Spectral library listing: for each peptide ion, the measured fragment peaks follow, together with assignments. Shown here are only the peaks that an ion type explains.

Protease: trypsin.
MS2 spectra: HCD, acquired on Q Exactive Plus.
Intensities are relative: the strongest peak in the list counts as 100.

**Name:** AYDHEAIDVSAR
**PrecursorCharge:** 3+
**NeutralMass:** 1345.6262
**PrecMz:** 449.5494
102.055|15 <immonium E>, 110.071|55 <immonium H>, 136.075|100 <immonium Y>, 175.119|35 <y1>, 207.112|54 <a2>, 333.187|34 <y3>, 432.256|30 <y4>, 547.282|44 <y5>, 660.366|18 <y6>, 731.403|37 <y7>,
860.445|42 <y8>
Match confidence: almost certain

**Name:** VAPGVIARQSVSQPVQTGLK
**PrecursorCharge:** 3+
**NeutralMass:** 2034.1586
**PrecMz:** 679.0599
143.117|23 <a2>, 147.112|24 <y1>, 155.081|36 <internal-PG>, 159.112|26 <y3^2>, 171.112|19 <b2>, 187.107|12 <internal-SV>, 201.122|17 <y4-NH3^2>, 216.097|9 <internal-QS>, 254.149|26 <internal-PGV>, 325.186|11 <b4>,
371.724|16 <y7^2>, 418.265|13 <y4>, 546.322|14 <y5>, 622.358|18 <y18^3>, 742.442|100 <y7>, 749.918|20 <y14^2>, 806.458|40 <y15^2>, 855.993|17 <y16^2>, 875.992|10 <y17-NH3^2>, 884.505|45 <y17^2>,
933.028|39 <y18^2>, 957.533|28 <y9>
Match confidence: almost certain